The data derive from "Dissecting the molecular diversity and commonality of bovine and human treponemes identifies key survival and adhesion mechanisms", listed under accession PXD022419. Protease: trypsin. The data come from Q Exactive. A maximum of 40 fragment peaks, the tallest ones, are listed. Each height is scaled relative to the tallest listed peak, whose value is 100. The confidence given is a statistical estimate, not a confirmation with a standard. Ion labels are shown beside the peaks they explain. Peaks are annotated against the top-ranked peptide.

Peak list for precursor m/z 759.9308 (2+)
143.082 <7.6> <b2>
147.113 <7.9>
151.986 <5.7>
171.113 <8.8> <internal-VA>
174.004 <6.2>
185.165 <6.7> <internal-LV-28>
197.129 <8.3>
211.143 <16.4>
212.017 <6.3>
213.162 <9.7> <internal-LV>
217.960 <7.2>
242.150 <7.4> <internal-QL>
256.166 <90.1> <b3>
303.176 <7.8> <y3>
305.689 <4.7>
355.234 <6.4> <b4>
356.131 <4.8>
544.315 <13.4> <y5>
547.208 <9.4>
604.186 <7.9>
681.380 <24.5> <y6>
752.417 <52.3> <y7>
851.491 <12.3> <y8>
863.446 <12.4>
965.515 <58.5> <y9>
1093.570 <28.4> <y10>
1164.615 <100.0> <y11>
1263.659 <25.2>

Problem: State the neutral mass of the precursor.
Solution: M = (m/z − 1.00728) × 2 = 1517.847 Da.

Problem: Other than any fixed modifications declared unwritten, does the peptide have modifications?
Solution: No, none.

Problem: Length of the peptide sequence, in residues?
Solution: Number of residues: 15.

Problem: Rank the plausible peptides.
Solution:
- AALVAQNVAHQLAGR, probability 99%

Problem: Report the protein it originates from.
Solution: Small ribosomal subunit protein uS3 (rpsC, S5ZXC2, Treponema pedis), residues 115 to 129.

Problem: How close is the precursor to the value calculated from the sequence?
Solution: Compared with the calculated m/z (759.9286), the error amounts to +2.9 ppm.

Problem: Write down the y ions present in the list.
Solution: y3, y5, y6, y7, y8, y9, y10 and y11.

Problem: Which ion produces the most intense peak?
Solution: It is y11 at m/z 1164.615: the last 11 residues (AQNVAHQLAGR), charge 1+.